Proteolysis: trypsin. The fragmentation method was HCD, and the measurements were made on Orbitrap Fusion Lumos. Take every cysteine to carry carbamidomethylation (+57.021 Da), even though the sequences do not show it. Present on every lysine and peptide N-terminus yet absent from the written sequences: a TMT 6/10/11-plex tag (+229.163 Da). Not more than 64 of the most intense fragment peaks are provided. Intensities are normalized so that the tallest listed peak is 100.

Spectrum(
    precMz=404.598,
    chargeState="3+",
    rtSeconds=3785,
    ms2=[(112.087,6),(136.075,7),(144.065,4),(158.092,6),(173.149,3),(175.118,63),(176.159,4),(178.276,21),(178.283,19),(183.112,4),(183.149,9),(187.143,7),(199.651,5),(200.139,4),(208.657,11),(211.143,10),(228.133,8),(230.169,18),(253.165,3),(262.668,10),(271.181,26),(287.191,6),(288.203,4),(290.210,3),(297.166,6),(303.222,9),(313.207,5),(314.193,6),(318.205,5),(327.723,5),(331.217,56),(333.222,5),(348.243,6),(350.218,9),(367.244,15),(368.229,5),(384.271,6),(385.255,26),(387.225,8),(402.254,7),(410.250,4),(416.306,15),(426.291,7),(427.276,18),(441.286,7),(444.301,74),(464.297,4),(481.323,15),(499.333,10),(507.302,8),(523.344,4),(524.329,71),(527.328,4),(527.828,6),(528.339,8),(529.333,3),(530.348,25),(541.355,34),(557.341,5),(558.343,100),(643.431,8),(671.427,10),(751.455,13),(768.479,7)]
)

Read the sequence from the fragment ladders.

A neutral mass of 1210.772 Da follows from the precursor at m/z 404.598 with charge 3+.

b ladder, read from the N-terminal end, beginning with a proton (1.007):
b1 331.217: +330.210 = T with the terminal +229.16
b2 444.301: +113.084 = L/I
b3 558.343: +114.042 = N
b4 671.427: +113.084 = L/I
b5 768.479: +97.052 = P
Final b -> MH+ less water: 425.29 = residues left unassigned

The steps fix TLNLP<gap 425.29>, where a mass stands for residues that they leave open. Any L could be I.

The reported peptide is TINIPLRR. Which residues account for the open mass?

LRR weighs 425.286, for the gap of 425.29.
The peptide's calculated mass is 1210.771 Da.

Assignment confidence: firm
Fragment annotation: y1 = 175.118, y4 = 541.355, y4²⁺ = 271.181, y5²⁺ = 327.723, y7²⁺ = 441.286, b1 = 331.217, b2 = 444.301, b3 = 558.343, b4 = 671.427, b5 = 768.479, y1-NH3 = 158.092, y2-H2O = 313.207, y2-NH3 = 314.193, y3-NH3 = 427.276, y4-H2O = 523.344, y4-NH3 = 524.329, y4-NH3²⁺ = 262.668, b2-H2O = 426.291, b5-NH3 = 751.455, a1 = 303.222, a2 = 416.306, a3 = 530.348, a4 = 643.431, int IP-CO = 183.149, int IN-CO = 200.139, int IP = 211.143, int IN = 228.133, int PLR = 367.244, immonium R-NH3 = 112.087, cleaved tag = 230.169